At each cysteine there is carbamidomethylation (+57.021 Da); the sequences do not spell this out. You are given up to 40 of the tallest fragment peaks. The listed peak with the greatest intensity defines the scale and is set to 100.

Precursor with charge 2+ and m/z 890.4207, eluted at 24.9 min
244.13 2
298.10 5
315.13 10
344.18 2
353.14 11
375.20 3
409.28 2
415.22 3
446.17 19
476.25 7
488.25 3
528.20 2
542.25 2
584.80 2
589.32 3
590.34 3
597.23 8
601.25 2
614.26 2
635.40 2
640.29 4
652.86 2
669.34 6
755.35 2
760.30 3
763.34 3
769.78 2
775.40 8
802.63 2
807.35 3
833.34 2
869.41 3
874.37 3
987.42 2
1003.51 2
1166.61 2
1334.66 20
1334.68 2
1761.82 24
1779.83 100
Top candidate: QADMPAYLDWLTEAR
Confidence: almost certain
Molecular formula: C79H118N20O25S | Mass error: -1.6 ppm | Matched intensity: 62% | Backbone bonds with an ion: 8 of 14 | Protein match: Histidinol-phosphatase (Amuc_1427, B2UKX6) | Species: Akkermansia muciniphila | Neutral mass: 1778.827 Da
Peak assignments:
244.13 2 ?
298.10 5 b3-NH3
315.13 10 b3
344.18 2 internal LTE
353.14 11 ?
375.20 3 y3
409.28 2 ?
415.22 3 ?
446.17 19 b4
476.25 7 y4
488.25 3 ?
528.20 2 ?
542.25 2 ?
584.80 2 ?
589.32 3 y5
590.34 3 ?
597.23 8 b6-NH3
601.25 2 ?
614.26 2 b6
635.40 2 ?
640.29 4 ?
652.86 2 ?
669.34 6 ?
755.35 2 ?
760.30 3 b7-NH3
763.34 3 ?
769.78 2 ?
775.40 8 y6
802.63 2 ?
807.35 3 ?
833.34 2 ?
869.41 3 ?
874.37 3 ?
987.42 2 b9-H2O
1003.51 2 y8
1166.61 2 y9
1334.66 20 ?
1334.68 2 y11
1761.82 24 ?
1779.83 100 prec

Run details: Origin (species): Akkermansia muciniphila ATCC BAA-835. Sample details: strain: ATCC BAA-835; treatment: monoculture; medium: BHI base medium; material: cell pellet; time: 24 h. The sample was digested using trypsin. Which instrument? timsTOF Pro.